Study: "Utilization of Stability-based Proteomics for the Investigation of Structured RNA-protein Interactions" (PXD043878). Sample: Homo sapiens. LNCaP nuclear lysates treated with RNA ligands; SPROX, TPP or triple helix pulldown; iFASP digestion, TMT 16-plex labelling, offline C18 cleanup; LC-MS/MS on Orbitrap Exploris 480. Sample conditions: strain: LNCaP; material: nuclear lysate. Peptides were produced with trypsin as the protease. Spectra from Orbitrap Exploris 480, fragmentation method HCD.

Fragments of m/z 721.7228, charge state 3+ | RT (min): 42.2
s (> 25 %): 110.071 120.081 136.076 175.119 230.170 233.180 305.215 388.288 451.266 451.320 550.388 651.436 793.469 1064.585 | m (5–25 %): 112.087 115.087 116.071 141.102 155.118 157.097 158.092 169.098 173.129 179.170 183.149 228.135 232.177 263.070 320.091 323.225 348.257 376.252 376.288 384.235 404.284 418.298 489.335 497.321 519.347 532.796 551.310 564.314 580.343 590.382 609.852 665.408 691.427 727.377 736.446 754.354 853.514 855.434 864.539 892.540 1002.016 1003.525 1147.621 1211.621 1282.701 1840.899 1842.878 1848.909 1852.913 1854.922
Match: [TMTpro]-AIETK[TMTpro]EEMGDYIR (probable, 90%)
Mods: a TMTpro tag on the N-terminus and a TMTpro tag on K5
Formula: C82[13C]14H157N19[15N]4O30S
Calculated monoisotopic mass: 2162.1539 Da
Matched intensity: 24%
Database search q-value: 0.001
Protein: Coiled-coil domain-containing protein 93 (CCDC93, Q567U6)
Species: Homo sapiens
Precursor neutral mass: 2162.147 Da
Order not fixed by the main ion series: E3-E7, M8-D10, Y11-I12
What each peak is: 305.215 -> whole tag | 175.119 -> y1+ | 136.076 -> immonium Y | 451.266 -> y3+ | 376.252 -> b1+ | 590.382 -> a3+ | 158.092 -> y1-NH3+ | 348.257 -> a1+ | 112.087 -> immonium R-NH3 | 489.335 -> b2+ | 754.354 -> y6+